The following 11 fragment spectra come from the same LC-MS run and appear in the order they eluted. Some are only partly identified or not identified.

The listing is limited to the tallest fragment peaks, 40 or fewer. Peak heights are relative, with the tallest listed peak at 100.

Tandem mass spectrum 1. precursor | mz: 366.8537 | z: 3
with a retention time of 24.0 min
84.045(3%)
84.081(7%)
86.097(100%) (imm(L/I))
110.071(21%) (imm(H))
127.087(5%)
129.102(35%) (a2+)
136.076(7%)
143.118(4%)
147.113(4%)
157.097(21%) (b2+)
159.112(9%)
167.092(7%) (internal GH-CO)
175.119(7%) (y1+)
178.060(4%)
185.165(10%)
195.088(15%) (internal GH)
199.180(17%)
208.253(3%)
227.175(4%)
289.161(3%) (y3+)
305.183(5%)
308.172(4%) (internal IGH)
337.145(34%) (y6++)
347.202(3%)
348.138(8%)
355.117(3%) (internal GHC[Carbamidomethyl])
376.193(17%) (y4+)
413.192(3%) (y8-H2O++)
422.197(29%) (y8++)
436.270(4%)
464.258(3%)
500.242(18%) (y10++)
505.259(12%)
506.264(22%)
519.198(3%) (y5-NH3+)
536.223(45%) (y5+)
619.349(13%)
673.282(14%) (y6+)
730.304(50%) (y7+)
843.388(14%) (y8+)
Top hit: VGVIGHC[Carbamidomethyl]SGGR
Certainty: 99%

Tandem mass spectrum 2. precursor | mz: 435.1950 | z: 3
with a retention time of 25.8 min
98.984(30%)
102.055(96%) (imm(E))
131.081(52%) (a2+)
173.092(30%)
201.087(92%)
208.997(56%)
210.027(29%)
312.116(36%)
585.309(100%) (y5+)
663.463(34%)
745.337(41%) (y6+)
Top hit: GTEAEAC[Carbamidomethyl]TTAHR
Certainty: 60%

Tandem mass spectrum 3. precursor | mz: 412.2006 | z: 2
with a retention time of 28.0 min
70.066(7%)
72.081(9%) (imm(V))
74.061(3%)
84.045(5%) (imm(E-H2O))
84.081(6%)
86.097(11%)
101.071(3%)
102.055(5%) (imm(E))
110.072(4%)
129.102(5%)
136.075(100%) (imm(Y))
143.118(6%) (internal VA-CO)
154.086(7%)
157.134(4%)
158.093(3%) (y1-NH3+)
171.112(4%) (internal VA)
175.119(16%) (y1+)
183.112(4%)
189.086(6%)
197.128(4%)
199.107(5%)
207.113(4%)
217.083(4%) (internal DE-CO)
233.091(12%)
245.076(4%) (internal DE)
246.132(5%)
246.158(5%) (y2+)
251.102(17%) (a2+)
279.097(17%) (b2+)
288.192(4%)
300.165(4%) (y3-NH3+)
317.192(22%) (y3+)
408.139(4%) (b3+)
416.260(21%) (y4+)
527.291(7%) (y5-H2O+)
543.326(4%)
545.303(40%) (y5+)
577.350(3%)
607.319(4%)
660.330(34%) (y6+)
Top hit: YDEVAAR
Certainty: 99%

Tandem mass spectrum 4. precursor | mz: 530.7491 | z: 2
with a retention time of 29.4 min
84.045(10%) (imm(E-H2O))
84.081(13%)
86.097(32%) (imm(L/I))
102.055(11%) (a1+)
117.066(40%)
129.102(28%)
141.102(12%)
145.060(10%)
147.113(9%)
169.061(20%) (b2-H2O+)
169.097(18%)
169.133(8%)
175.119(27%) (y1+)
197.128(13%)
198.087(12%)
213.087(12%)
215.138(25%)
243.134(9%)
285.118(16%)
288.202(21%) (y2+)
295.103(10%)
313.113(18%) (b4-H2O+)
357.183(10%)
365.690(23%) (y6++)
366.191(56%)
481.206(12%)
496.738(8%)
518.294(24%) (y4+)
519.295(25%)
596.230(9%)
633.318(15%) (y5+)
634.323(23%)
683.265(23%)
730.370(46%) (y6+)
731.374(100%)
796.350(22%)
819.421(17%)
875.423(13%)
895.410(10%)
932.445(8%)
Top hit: EGGSPDTEIR
Certainty: 99%

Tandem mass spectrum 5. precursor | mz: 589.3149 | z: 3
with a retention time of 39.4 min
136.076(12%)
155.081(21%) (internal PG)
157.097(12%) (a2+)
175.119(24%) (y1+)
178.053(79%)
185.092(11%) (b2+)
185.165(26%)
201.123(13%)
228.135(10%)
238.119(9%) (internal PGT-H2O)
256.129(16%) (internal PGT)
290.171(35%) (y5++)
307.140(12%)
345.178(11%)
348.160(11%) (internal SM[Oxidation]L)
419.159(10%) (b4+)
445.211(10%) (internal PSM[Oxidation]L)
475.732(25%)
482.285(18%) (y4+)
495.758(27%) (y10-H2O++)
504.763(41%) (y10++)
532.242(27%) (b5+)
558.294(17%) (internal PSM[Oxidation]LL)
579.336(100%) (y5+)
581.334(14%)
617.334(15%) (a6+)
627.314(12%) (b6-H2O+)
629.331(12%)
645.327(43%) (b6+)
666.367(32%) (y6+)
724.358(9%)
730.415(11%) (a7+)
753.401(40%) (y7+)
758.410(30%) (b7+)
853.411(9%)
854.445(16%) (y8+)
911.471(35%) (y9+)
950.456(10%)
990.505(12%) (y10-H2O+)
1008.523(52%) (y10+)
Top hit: SPSM[Oxidation]LLIPGTSSPGHLR
Certainty: 99%

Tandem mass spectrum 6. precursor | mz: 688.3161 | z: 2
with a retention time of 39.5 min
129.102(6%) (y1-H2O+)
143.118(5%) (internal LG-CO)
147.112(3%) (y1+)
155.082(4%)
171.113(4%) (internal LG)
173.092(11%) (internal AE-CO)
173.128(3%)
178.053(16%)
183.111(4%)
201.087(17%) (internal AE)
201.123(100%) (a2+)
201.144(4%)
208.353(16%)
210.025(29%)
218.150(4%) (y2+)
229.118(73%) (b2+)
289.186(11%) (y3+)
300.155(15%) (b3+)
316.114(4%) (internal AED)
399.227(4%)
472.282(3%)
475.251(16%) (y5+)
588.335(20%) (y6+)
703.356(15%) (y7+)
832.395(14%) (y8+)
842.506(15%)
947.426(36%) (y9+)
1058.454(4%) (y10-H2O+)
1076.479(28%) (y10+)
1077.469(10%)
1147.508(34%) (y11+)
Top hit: DLAEDEDLGEAAK
Certainty: 99%

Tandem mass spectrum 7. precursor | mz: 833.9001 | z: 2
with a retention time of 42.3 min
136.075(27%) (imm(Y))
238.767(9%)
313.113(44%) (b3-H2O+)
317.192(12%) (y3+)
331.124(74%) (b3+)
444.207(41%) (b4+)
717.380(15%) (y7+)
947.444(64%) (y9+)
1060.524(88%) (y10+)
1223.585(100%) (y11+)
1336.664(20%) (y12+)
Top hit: DSQLYLDDDTAIAAR
Certainty: 90%

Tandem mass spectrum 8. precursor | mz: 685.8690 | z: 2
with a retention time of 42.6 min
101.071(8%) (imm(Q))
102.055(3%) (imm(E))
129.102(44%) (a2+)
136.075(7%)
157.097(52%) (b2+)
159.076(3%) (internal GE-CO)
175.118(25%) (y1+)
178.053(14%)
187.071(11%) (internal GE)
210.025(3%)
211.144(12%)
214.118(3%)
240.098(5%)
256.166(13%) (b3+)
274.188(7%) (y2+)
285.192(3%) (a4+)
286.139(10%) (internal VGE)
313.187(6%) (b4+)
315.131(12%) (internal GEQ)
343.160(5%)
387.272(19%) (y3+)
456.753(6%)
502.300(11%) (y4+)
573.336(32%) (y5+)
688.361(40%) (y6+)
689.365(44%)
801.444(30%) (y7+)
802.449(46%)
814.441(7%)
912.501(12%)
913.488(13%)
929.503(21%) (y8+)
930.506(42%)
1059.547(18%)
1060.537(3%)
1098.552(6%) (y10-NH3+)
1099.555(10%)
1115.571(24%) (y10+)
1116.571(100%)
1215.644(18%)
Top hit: GVVGEQLDADLVR
Certainty: 99%

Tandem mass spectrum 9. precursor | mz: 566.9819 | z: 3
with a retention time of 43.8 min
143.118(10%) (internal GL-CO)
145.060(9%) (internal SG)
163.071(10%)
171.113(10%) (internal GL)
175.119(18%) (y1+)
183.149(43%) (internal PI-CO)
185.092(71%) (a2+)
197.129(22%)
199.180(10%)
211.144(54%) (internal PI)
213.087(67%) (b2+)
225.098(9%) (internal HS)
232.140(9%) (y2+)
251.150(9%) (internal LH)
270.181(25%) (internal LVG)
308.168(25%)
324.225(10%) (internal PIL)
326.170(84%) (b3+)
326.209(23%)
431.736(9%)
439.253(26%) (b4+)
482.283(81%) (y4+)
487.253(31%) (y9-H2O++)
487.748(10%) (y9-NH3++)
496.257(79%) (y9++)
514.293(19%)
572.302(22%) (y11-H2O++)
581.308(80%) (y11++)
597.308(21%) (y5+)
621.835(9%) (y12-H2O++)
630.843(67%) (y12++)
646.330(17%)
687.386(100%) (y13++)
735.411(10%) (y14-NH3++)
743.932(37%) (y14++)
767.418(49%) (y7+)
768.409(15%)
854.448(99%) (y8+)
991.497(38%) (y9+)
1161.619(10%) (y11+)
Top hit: DPILVGLHSGIDHLGR
Certainty: 99%

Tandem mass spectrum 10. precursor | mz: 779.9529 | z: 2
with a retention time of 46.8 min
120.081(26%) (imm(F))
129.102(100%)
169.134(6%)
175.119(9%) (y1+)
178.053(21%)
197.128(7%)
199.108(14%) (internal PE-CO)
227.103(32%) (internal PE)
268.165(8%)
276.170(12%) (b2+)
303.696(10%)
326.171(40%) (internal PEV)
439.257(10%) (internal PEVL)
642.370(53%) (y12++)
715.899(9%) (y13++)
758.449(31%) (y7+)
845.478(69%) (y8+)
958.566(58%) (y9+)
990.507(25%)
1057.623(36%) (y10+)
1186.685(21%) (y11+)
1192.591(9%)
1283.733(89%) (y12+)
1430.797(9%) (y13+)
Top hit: KFPEVLSGLQVVSR
Certainty: 99%

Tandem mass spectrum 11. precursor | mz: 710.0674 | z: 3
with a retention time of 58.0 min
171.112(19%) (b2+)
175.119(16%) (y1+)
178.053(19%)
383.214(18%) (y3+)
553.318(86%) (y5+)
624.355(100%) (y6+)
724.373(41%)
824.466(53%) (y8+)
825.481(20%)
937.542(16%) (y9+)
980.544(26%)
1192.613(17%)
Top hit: GLLSVVIHDAGELSLAGLAHR
Certainty: 90%

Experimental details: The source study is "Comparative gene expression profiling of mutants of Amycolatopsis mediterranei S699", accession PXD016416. Sample organism: Amycolatopsis mediterranei S699. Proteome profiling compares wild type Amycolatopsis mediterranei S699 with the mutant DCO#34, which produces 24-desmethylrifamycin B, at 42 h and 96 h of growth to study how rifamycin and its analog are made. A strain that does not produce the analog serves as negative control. Experimental condition: material: cells. enzyme=trypsin. Acquisition instrument: Q Exactive.